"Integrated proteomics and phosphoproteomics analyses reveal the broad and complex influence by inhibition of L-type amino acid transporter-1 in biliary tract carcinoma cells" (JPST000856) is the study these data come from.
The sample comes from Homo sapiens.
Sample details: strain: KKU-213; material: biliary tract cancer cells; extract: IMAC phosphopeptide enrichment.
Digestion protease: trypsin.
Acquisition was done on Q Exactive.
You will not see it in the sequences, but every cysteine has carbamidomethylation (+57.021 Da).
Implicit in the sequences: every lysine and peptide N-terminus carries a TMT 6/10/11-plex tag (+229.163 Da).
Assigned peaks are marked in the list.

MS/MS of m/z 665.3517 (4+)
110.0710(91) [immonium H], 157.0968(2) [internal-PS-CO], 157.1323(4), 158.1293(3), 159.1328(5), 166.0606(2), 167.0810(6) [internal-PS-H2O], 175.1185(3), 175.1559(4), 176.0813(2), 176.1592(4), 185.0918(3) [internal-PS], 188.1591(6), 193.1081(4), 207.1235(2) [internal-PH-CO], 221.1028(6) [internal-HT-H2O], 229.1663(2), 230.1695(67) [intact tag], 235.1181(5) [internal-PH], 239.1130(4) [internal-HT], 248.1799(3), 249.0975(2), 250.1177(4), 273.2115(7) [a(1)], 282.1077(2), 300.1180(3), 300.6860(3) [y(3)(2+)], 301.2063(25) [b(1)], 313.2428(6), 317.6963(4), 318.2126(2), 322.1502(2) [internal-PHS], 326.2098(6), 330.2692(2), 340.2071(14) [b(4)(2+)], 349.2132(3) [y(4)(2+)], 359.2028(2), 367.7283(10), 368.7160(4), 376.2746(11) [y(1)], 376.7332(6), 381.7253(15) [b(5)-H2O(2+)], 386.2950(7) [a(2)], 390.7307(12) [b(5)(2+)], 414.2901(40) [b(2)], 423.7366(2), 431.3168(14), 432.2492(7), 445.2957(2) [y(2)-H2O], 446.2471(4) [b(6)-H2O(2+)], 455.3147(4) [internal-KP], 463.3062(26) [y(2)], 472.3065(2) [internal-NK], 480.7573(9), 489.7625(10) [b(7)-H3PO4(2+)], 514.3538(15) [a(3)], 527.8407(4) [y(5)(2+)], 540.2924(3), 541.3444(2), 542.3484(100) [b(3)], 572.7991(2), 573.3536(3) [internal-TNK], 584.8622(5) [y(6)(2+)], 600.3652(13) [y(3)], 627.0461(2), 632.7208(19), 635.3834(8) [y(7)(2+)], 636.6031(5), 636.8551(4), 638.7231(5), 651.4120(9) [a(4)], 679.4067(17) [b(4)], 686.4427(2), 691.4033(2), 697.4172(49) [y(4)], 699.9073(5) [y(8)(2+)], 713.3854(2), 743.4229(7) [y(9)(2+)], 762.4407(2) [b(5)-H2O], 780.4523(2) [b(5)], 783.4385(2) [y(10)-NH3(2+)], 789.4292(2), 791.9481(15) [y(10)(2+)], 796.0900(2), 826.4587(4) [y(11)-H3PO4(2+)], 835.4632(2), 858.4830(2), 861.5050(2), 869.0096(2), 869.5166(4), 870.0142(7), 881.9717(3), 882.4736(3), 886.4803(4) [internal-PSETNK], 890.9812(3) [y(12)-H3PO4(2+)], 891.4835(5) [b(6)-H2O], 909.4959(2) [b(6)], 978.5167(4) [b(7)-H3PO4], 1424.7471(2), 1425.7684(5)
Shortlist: {"ALQHTES(ph)PSETNKPHSK": 0.99}
PTMs: phosphorylation on S7 | Formula: C103[13C]12H188N28[15N]3O38P | Theoretical neutral mass: 2657.3783 Da | Precursor mass error: -0.2 ppm | Protein: E3 ubiquitin-protein ligase TRIP12 (TRIP12, Q14669) | Protein positions: 94-110 | Protein's organism: Homo sapiens | Observed mass: 2657.378 Da